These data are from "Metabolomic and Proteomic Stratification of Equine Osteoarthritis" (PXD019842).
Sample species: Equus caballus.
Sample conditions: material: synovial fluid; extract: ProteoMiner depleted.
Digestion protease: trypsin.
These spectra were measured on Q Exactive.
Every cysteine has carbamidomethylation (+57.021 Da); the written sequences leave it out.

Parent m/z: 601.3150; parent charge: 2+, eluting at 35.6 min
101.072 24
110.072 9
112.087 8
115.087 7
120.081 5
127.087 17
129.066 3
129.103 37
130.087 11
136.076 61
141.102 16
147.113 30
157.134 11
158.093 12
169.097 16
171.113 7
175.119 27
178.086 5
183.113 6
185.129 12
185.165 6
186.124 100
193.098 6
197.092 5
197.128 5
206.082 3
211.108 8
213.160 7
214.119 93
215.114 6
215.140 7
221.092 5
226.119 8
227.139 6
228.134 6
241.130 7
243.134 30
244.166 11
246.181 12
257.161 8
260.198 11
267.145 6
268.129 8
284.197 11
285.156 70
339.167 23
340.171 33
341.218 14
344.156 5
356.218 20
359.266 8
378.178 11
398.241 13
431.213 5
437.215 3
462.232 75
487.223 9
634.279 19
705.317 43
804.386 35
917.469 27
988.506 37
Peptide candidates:
1. NVALVAGDTRDA (very high, 99%)
PTMs: none
Chemical formula: C49H84N16O19
Calculated mass: 1200.6099 Da
Error: +4.6 ppm
Bond coverage: 6 of 11
Source protein: Extracellular matrix protein 1 (ECM1, F6QYS3)
Order not fixed by the main ion series: N1-V2, G7-D8, T9-A12
Annotation: 186.12: a2 | 214.12: b2 | 462.23: y4 | 285.16: b3 | 705.32: y7 | 988.51: y10 | 804.39: y8 | 917.47: y9 | 101.07: internal AG-CO | 634.28: y6 | 341.22: internal LVAG | 398.24: b4 | 185.13: internal AL | 284.20: internal VAL | 157.13: internal AL-CO | 257.16: a3 | 268.13: b3-NH3 | 112.09: imm(R-NH3) | 171.11: internal VA | 213.16: internal LV | 185.17: internal LV-CO | 267.15: b3-H2O | 228.13: internal VAG | 344.16: y3-NH3 | 197.09: b2-NH3 | 129.07: internal AG